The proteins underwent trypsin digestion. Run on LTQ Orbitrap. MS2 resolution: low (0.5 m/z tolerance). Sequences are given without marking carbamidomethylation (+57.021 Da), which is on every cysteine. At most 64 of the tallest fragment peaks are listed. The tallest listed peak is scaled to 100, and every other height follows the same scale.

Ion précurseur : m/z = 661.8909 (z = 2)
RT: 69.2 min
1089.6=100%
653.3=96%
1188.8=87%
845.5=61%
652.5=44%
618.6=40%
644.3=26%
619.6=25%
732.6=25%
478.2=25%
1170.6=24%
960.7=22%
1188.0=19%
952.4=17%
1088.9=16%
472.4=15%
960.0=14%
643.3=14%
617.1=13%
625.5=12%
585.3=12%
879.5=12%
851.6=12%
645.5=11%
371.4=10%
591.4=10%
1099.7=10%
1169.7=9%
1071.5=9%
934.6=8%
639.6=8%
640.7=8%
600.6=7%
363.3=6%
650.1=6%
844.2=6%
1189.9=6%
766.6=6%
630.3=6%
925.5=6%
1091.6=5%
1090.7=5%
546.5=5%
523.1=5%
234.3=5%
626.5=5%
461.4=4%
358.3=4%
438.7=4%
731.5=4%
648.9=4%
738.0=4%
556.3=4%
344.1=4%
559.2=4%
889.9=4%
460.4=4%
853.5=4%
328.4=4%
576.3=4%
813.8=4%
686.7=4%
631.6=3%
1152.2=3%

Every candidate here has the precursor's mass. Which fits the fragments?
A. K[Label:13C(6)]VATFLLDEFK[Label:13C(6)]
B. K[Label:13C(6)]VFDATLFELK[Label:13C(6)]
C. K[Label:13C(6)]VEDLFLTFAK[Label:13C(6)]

C, peptide K[Label:13C(6)]VEDLFLTFAK[Label:13C(6)]. b and y ion matches: 4 for A, 5 for B and 17 for C.

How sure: confident
Interpreted peaks:
- y9+, 1089.6
- precursor-H2O++, 653.3
- y10+, 1188.8
- y7+, 845.5
- y6+, 732.6
- b4+, 478.2
- b10+, 1170.6
- y8+, 960.7
- b8+, 952.4
- y4+, 472.4
- y5+, 585.3
- b7+, 851.6
- y3+, 371.4
- b5+, 591.4
- b9+, 1099.7
- b8-H2O+, 934.6
- b3+, 363.3
- y10+ 13C, 1189.9
- y9+ 13C, 1090.7
- b2+, 234.3
- b4-NH3+, 461.4
- b4-H2O+, 460.4